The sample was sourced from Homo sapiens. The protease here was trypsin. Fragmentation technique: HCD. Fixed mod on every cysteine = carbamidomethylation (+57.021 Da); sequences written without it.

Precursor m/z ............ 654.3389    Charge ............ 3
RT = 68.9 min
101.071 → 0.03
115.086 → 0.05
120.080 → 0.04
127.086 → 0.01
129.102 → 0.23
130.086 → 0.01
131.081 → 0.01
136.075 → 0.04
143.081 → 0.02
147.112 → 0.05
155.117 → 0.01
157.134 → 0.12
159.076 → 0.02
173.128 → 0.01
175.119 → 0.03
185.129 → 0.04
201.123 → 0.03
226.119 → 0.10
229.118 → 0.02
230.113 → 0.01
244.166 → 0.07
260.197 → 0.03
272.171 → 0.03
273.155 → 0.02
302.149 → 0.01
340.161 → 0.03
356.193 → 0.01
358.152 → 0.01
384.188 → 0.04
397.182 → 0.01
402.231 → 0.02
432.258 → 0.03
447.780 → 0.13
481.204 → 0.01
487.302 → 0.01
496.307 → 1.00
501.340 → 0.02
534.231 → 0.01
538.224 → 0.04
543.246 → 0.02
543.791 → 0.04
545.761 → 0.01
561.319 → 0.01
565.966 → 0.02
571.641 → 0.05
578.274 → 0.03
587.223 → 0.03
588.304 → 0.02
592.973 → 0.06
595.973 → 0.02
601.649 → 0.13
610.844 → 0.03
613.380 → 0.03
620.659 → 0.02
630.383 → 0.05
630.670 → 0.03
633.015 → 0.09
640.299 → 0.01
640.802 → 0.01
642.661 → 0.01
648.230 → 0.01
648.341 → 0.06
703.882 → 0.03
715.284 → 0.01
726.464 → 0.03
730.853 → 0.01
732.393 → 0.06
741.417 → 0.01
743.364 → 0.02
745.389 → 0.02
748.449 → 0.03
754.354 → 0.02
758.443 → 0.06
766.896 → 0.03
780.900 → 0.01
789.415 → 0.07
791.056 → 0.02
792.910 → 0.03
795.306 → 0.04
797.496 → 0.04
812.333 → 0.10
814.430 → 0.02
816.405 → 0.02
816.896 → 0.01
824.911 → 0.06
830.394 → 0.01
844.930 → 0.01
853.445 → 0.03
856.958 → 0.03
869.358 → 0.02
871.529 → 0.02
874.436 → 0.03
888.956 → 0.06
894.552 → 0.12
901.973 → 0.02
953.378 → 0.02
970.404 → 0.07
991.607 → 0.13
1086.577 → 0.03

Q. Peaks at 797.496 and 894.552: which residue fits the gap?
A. Delta = 97.056; match: proline (P) (residue mass 97.053).

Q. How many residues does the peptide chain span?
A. Residues: 18.

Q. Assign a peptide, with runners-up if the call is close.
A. TGPQNGWNDPPALNRVPK (confidence 99%)

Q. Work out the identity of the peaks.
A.
* 496.307 = y9²⁺
* 129.102 = y1-H2O
* 991.607 = y9
* 601.649 = y16³⁺
* 447.780 = y8²⁺
* 157.134 = int. AL-CO
* 894.552 = y8
* 226.119 = int. PQ
* 789.415 = y14²⁺
* 970.404 = b9
* 244.166 = y2
* 732.393 = y13²⁺
* 648.341 = prec-H2O³⁺
* 147.112 = y1
* 538.224 = b6-NH3
* 185.129 = int. AL
* 797.496 = y7
* 384.188 = b4
* 726.464 = y6
* 613.380 = y5
* 101.071 = immonium Q
* 340.161 = int. PQN
* 703.882 = y12²⁺
* 610.844 = y11²⁺
* 853.445 = y15²⁺
* 159.076 = b2
* 901.973 = y16²⁺
* 620.659 = y17³⁺
* 953.378 = b9-NH3
* 780.900 = y14-NH3²⁺
* 397.182 = int. GPQN
* 358.152 = int. NGW
* 356.193 = a4
* 131.081 = a2
* 130.086 = y1-NH3
* 844.930 = y15-NH3²⁺
* 481.204 = b5-NH3